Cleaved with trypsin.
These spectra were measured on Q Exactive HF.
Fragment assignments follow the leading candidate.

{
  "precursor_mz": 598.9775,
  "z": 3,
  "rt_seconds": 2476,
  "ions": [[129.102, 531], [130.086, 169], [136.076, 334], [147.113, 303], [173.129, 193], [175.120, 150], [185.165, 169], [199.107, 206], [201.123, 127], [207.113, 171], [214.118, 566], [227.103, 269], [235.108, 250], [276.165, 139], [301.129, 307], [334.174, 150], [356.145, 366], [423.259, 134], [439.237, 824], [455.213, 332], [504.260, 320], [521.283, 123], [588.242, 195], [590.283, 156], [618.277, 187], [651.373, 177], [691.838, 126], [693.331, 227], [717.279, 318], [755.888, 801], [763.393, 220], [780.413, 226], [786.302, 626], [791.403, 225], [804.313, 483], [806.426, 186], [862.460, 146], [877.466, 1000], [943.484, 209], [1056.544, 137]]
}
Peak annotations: y_1 +K = 147.113; y_4 +SMR = 521.283; y_6 +GD = 693.331; y_7 +I = 806.426; y_8 +H = 943.484; y_9 +L = 1056.544; y_13++ = 755.888; y_14++ +A = 791.403; b_2 +NV = 214.118; y_1-H2O = 129.102; y_1-NH3 = 130.086; y_4-NH3 = 504.260; int. PEE = 356.145; int. PEEV = 455.213
Peptide candidates:
1) NVAPEEVLHIGDSMRK (confidence 99%)
Modifications: none | Calculated mass: 1793.9094 Da | Bonds covered: 8 of 15 | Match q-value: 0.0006 | Neutral mass: 1793.911 Da